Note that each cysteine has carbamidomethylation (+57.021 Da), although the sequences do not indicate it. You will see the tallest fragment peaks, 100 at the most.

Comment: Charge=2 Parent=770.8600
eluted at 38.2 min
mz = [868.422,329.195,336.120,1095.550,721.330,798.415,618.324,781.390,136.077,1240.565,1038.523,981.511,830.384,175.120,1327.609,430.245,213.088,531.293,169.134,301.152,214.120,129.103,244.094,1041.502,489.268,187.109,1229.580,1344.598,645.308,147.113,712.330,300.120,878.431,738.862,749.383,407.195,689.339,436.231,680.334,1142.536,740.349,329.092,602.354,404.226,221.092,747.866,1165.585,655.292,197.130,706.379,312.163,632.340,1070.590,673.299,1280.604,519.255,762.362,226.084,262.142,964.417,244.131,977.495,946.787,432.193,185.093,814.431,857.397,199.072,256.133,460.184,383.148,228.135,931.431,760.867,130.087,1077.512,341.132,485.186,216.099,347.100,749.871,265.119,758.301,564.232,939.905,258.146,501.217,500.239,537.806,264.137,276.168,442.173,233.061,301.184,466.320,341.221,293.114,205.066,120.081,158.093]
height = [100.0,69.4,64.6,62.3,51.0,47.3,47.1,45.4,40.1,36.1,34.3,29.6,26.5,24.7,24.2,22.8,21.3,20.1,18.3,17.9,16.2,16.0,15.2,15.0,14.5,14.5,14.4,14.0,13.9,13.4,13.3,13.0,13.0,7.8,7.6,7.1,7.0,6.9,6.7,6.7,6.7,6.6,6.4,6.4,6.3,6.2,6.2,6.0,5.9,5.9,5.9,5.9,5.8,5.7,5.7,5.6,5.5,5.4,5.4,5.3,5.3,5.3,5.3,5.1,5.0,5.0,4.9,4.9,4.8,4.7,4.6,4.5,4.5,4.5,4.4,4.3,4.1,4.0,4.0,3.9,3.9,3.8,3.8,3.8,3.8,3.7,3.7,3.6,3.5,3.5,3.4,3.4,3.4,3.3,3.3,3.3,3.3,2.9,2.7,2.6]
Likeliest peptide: [Acetyl]-GVSCGGLSYSTTPGR
Certainty: 99%
Modifications: acetylation on the N-terminus; Chemical formula: C63H101N19O24S; Theoretical neutral mass: 1539.6988 Da; Precursor error: +4.3 ppm; Bond coverage: 10 of 14; Residues the ladder does not order: G1-C4, P13-G14
Assignments: y8 at 868.42 | y3 at 329.20 | y11 at 1095.55 | y6 at 618.32 | y7 at 781.39 | Imm-Y at 136.08 | y10 at 1038.52 | y9 at 981.51 | y1 at 175.12 | y4 at 430.25 | y5 at 531.29 | int(VS) at 187.11 | a7 at 645.31 | b7-H2O at 655.29 | b7 at 673.30 | int(TPG) at 256.13 | int(GGL) at 228.14 | b5-H2O at 485.19 | a3 at 258.15 | y1-NH3 at 158.09

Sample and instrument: This sample is of Homo sapiens origin. Fragmentation was carried out by HCD.